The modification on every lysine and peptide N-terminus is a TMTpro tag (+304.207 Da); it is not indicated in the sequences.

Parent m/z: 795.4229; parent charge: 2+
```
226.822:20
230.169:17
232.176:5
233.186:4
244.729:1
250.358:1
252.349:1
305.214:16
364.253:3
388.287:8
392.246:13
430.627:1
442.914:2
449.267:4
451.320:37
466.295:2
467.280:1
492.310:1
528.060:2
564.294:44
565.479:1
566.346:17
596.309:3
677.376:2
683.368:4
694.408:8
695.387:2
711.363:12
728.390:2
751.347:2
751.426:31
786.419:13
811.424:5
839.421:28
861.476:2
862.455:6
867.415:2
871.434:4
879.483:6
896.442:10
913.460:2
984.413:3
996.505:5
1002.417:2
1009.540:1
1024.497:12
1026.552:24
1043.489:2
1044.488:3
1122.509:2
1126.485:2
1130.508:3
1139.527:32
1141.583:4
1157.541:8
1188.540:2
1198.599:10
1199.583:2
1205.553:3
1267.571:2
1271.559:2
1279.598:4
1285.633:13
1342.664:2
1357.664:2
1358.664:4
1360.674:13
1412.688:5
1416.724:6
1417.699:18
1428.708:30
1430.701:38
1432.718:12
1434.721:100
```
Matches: {"SGDFQGQDK": 0.99}
PTMs: only the fixed ones; Chemical formula: C56[13C]14H110N14[15N]4O23; Calculated monoisotopic mass: 1588.8342 Da; Precursor mass error: -1.9 ppm; Cleavages seen: 8 of 8; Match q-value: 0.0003; Observed mass: 1588.831 Da; Order not shown by the fragments: none
Ions assigned: [(564.294, "b3+"), (451.320, "y1+"), (1139.527, "b8+"), (751.426, "y4+"), (839.421, "b5+"), (1026.552, "y6+"), (566.346, "y2+"), (305.214, "tag ion"), (786.419, "parent-H2O++"), (392.246, "b1+"), (711.363, "b4+"), (1024.497, "b7+"), (896.442, "b6+"), (1198.599, "y8+"), (694.408, "y3+"), (879.483, "y5+"), (862.455, "y5-NH3+"), (811.424, "a5+"), (996.505, "a7+"), (683.368, "a4+"), (449.267, "b2+"), (1141.583, "y7+"), (364.253, "a1+"), (861.476, "y5-H2O+"), (677.376, "y3-NH3+"), (1122.509, "b8-NH3+")]

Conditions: The protease here was trypsin. Mass spectrometer used: Orbitrap Fusion Lumos.